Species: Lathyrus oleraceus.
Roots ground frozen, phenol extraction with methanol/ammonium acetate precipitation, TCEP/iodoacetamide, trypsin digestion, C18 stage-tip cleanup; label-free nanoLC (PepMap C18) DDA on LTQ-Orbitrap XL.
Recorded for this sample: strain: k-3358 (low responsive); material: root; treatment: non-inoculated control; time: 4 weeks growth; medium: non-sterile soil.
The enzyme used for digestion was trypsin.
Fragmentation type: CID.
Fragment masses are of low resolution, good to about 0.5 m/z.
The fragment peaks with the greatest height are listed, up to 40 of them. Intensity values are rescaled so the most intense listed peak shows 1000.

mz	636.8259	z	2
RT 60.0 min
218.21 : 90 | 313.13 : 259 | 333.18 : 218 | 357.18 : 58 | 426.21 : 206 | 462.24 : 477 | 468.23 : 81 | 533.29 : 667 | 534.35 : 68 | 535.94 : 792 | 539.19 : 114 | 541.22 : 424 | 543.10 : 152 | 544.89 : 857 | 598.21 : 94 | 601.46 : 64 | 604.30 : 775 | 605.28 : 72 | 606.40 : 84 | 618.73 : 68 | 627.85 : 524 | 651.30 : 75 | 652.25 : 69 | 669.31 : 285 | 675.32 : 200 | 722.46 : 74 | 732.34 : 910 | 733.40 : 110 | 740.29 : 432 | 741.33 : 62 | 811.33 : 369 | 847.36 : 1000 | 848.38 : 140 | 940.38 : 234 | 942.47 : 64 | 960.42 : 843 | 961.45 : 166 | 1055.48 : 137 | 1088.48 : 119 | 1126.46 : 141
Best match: LQAAVQEADEAK
Probability: 85%
Modified residues: none; Mass error: +1.2 ppm; Share of listed intensity explained: 38%; Backbone bonds with an ion: 5 of 11; Source protein: Uncharacterized protein (KIW84_043310, A0A9D4XF04); Measured neutral mass: 1271.637 Da; Stretches of unproven order: L1-A3, A4-E7, D9-E10
Marked peaks: 960.42 [y9], 533.29 [y5], 627.85 [p-H2O(2+)], 462.24 [y4], 740.29 [b7], 811.33 [b8], 313.13 [b3], 961.45 [y9 M+1], 1126.46 [b11], 1055.48 [b10], 218.21 [y2], 722.46 [b7-H2O], 534.35 [y5 M+1], 942.47 [y9-H2O], 741.33 [b7 M+1]